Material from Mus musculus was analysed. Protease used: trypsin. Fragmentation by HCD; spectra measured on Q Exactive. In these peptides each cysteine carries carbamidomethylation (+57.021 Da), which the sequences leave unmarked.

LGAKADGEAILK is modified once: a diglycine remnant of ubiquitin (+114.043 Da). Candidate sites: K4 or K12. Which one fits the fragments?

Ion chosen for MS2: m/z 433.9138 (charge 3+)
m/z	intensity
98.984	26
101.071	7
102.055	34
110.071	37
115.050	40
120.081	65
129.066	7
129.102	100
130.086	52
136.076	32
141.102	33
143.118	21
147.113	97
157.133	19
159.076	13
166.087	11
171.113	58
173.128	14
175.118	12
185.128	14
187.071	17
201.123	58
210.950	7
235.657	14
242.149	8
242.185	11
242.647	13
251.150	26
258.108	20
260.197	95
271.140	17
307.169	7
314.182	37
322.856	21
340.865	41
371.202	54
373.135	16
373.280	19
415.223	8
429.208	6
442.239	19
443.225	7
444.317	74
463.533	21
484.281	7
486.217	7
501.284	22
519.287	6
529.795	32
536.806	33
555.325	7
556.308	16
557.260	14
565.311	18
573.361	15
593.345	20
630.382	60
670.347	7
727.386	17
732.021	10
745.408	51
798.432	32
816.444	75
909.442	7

Site: K4. Peptide: LGAK[GG]ADGEAILK. y_1 at 147.113, y_2 at 260.197 and y_8 at 816.444 will fit K4 but will not fit K12.

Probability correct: 99%
Peak labels: 129.10 (y_1-H2O), 147.11 (y_1), 260.20 (y_2), 816.44 (y_8), 444.32 (y_4), 630.38 (y_6), 171.11 (b_2), 371.20 (int. GAK[GG]), 130.09 (y_1-NH3), 745.41 (y_7), 314.18 (int. AK[GG]), 102.06 (imm. E), 798.43 (y_8-H2O), 529.80 (y_9²⁺), 143.12 (a_2), 258.11 (int. GEA), 442.24 (int. GAK[GG]A), 157.13 (int. AI-CO), 373.28 (y_3), 565.31 (y_10²⁺), 187.07 (int. AD), 556.31 (y_10-H2O²⁺), 373.14 (int. ADGE), 573.36 (y_5), 185.13 (int. AI), 242.65 (b_4²⁺), 159.08 (int. AD-CO), 242.19 (y_2-H2O), 242.15 (b_3), 101.07 (int. GA-CO), 129.07 (int. GA), 670.35 (b_6), 555.33 (b_5), 909.44 (b_9-H2O), 429.21 (int. K[GG]AD)